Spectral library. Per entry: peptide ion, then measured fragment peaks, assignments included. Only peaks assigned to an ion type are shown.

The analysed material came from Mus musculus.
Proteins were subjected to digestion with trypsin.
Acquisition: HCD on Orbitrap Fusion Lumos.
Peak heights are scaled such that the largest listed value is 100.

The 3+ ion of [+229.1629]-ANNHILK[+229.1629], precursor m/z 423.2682
[223.155, 3] [internal-HI-CO]
[224.114, 1] [internal-NH-CO]
[230.170, 31] [tag ion]
[251.150, 2] [internal-HI]
[252.109, 1] [internal-NH]
[273.212, 4] [a1]
[301.207, 12] [b1]
[324.675, 2] [b4-H2O(2+)]
[325.167, 5] [b4-NH3(2+)]
[333.680, 7] [b4(2+)]
[376.276, 48] [y1]
[387.255, 4] [a2]
[415.250, 30] [b2]
[489.360, 80] [y2]
[501.298, 41] [a3]
[512.267, 3] [b3-NH3]
[529.293, 100] [b3]
[602.444, 20] [y3]
[638.357, 13] [a4]
[649.325, 13] [b4-NH3]
[666.352, 16] [b4]
Certainty: 98%

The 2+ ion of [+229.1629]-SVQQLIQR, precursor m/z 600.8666
[158.092, 6] [y1-NH3]
[175.119, 40] [y1]
[230.170, 57] [tag ion]
[286.151, 18] [y2-NH3]
[289.208, 8] [a1]
[303.178, 9] [y2]
[317.203, 21] [b1]
[388.277, 7] [a2]
[416.271, 27] [b2]
[529.346, 9] [y4]
[544.330, 41] [b3]
[591.862, 9] [prec-H2O(2+)]
[592.355, 8] [prec-NH3(2+)]
[644.394, 11] [a4]
[657.405, 12] [y5]
[672.388, 100] [b4]
[757.477, 16] [a5]
[768.441, 9] [b5-NH3]
[785.470, 92] [b5]
[870.561, 6] [a6]
[884.531, 23] [y7]
[898.556, 32] [b6]
[1026.612, 5] [b7]
Certainty: 99%

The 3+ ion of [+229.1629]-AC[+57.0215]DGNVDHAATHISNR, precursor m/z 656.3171
[175.119, 9] [y1]
[181.108, 4] [internal-HA-CO]
[209.104, 6] [internal-HA]
[225.098, 4] [internal-DH-CO]
[230.170, 11] [tag ion]
[239.114, 4] [internal-TH]
[253.093, 4] [internal-DH]
[272.135, 3] [y2-NH3]
[273.213, 3] [a1]
[289.161, 3] [y2]
[301.207, 8] [b1]
[310.151, 5] [internal-ATH]
[313.672, 3] [y5(2+)]
[376.194, 10] [y3]
[381.188, 3] [internal-HAAT]
[423.235, 3] [internal-ATHI]
[435.233, 5] [y8(2+)]
[461.238, 6] [b2]
[489.279, 10] [y4]
[503.763, 9] [y9(2+)]
[540.741, 5] [b8-H2O(2+)]
[549.746, 27] [b8(2+)]
[576.265, 21] [b3]
[585.265, 12] [b9(2+)]
[620.782, 4] [b10(2+)]
[626.337, 21] [y5]
[633.287, 12] [b4]
[650.315, 7] [prec-H2O(3+)]
[662.301, 8] [b11-H2O(2+)]
[671.305, 3] [b11(2+)]
[710.358, 3] [y6-NH3]
[719.334, 7] [a5]
[727.385, 26] [y6]
[747.330, 38] [b5]
[780.409, 4] [y7-H2O]
[781.396, 4] [y7-NH3]
[798.422, 49] [y7]
[818.404, 5] [a6]
[846.398, 11] [b6]
[852.435, 5] [y8-NH3]
[869.459, 51] [y8]
[944.399, 3] [b7-NH3]
[961.425, 100] [b7]
[1006.518, 16] [y9]
[1098.485, 3] [b8]
[1121.546, 9] [y10]
Certainty: 99%

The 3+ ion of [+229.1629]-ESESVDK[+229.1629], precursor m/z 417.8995
[159.113, 11] [internal-SV-CO]
[169.097, 2] [internal-SV-H2O]
[187.108, 2] [internal-SV]
[215.103, 1] [internal-VD]
[230.170, 34] [tag ion]
[246.155, 1] [y2(2+)]
[331.218, 9] [a1]
[359.213, 26] [b1]
[359.249, 2] [y1-NH3]
[376.276, 67] [y1]
[428.234, 9] [b2-H2O]
[446.245, 34] [b2]
[473.292, 2] [y2-H2O]
[491.303, 100] [y2]
[547.293, 35] [a3]
[557.277, 4] [b3-H2O]
[575.287, 69] [b3]
[590.371, 8] [y3]
[634.324, 28] [a4]
[644.309, 47] [b4-H2O]
[662.319, 44] [b4]
[677.403, 3] [y4]
Certainty: 99%